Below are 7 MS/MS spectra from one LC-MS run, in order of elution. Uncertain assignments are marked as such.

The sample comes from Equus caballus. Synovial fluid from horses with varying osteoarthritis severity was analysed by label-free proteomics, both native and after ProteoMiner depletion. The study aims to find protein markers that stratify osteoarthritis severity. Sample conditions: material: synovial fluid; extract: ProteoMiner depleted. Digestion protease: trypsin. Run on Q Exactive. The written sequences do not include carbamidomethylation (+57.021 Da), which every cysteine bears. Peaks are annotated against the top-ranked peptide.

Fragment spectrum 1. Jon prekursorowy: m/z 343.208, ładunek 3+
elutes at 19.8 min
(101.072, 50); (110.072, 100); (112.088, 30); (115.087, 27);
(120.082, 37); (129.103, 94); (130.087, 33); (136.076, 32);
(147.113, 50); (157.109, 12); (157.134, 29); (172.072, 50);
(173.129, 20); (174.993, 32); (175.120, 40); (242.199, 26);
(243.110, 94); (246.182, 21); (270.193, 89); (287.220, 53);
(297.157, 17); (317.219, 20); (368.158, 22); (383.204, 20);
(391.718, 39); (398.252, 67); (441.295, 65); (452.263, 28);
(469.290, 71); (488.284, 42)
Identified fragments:
y1 147.113
y2 246.182
y3 317.219
y5 488.284
b2 270.193
b3 398.252
b4 469.290
b8²⁺ 391.718
y1-H2O 129.103
y1-NH3 130.087
b4-NH3 452.263
b8-NH3²⁺ 383.204
a2 242.199
a4 441.295
AGN internal 243.110
Imm-Q 101.072
Imm-R-NH3 112.088
Call: RLQAAGNAVK (0.99)
Mods: none

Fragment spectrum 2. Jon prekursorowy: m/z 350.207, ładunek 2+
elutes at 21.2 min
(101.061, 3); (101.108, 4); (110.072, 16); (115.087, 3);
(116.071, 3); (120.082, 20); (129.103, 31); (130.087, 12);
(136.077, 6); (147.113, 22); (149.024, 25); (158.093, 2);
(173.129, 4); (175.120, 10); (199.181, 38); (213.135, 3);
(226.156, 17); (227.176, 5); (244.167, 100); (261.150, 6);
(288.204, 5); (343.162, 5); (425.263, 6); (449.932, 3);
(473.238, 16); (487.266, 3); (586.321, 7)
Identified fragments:
y1 147.113
y2 244.167
y5 473.238
y6 586.321
b2 227.176
y1-H2O 129.103
y1-NH3 130.087
y2-H2O 226.156
a2 199.181
IGGD internal 343.162
Imm-K 101.108
Call: IIGGDPK (0.95)
Mods: none

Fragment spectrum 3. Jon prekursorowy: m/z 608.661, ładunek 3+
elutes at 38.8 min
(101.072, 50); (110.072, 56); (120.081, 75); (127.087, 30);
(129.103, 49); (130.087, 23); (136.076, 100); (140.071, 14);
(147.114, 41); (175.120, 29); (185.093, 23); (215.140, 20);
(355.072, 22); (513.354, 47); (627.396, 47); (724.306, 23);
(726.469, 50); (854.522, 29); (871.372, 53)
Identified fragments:
y1 147.114
y4 513.354
y5 627.396
y6 726.469
y7 854.522
b7 724.306
b8 871.372
y1-H2O 129.103
y1-NH3 130.087
Imm-Q 101.072
Imm-H 110.072
Imm-F 120.081
Call: GQQHSDAFVQVNPLRK (0.90)
Mods: none

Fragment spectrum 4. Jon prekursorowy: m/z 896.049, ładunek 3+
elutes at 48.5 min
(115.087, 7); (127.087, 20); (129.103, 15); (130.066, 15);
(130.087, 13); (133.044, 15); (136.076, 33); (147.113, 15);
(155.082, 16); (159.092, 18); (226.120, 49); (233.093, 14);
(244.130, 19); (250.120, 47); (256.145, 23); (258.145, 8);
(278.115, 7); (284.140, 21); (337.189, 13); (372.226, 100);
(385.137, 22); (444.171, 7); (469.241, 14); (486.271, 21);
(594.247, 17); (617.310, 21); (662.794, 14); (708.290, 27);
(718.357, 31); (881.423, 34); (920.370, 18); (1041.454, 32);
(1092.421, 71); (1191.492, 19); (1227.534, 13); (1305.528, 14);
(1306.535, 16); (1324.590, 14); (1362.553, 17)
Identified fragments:
y1 147.113
y3 372.226
y4 486.271
y5 617.310
y6 718.357
y7 881.423
y8 1041.454
y9 1227.534
y10 1324.590
y10²⁺ 662.794
b2 278.115
b4 594.247
b5 708.290
b7 920.370
b9 1092.421
b10 1191.492
b11 1305.528
b12 1362.553
y1-H2O 129.103
y1-NH3 130.087
y2-NH3 258.145
y4-NH3 469.241
a2 250.120
GP-CO internal 127.087
GP internal 155.082
PQ internal 226.120
PW-CO internal 256.145
PW internal 284.140
PDGD internal 385.137
PWC internal 444.171
Imm-C(cam) 133.044
Imm-Y 136.076
Imm-W 159.092
b11+i 1306.535
Call: NYCRNPDGDVNGPWCYTMNPQK (0.99)
Mods: only the fixed ones

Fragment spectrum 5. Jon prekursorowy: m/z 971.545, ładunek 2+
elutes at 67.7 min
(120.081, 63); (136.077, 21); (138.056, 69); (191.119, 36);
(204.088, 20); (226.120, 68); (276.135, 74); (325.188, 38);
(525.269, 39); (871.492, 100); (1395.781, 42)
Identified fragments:
y8 871.492
y13 1395.781
b3 276.135
a2 191.119
PQ internal 226.120
PQV internal 325.188
PDVNV internal 525.269
Imm-F 120.081
Call: AFGISAPQVSIPDVNVSLK (0.60); or something else (0.40)

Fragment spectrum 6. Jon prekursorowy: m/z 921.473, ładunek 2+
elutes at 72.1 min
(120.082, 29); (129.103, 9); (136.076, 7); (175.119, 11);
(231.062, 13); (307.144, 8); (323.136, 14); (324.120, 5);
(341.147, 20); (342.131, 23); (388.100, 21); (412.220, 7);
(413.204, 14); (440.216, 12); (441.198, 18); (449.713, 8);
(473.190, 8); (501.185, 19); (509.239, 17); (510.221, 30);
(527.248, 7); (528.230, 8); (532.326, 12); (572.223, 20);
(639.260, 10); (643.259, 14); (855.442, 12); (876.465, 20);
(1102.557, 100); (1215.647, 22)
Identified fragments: -
Call: none found

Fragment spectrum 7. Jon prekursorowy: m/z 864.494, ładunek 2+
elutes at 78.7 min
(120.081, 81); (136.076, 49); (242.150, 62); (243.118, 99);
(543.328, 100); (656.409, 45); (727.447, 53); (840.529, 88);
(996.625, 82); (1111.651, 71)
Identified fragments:
y5 543.328
y6 656.409
y7 727.447
y8 840.529
y10 996.625
y11 1111.651
b3 242.150
Imm-F 120.081
Call: AAVFDLDGVLALPSIAR (0.90)
Mods: none